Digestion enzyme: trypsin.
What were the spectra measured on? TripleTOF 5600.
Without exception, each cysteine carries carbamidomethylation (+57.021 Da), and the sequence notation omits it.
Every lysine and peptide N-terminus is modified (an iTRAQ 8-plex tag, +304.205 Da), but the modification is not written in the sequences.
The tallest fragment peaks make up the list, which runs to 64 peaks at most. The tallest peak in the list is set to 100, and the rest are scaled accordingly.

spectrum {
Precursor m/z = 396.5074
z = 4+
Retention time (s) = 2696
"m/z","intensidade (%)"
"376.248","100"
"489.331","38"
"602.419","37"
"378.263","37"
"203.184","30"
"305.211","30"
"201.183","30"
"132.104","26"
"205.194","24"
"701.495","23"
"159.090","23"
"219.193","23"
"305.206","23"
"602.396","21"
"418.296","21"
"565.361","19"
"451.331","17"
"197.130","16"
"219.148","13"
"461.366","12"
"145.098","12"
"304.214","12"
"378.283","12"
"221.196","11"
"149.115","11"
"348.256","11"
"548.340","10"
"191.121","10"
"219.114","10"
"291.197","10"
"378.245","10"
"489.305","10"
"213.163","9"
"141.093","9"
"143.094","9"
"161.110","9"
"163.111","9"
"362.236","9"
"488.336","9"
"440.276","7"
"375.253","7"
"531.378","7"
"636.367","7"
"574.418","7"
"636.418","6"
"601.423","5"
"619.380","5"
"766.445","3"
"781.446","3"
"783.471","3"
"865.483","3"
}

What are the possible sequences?
AILVVFANK
Reliability: 99%

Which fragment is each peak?
cleaved tag 305.21, a1 348.26, b1 376.25, b2 489.33, y2-NH3 548.34, y2 565.36, a3 574.42, b3 602.42, y3-NH3 619.38, b4 701.50, y4-NH3 766.45, y4 783.47

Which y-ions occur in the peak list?
y2 and y4.

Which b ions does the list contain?
b1, b2, b3 and b4.

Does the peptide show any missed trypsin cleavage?
No site was missed.

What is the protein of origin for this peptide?
ADP ribosylation factor like GTPase 1 (ARL1, A0ABI7YNE4), residues 119 to 127.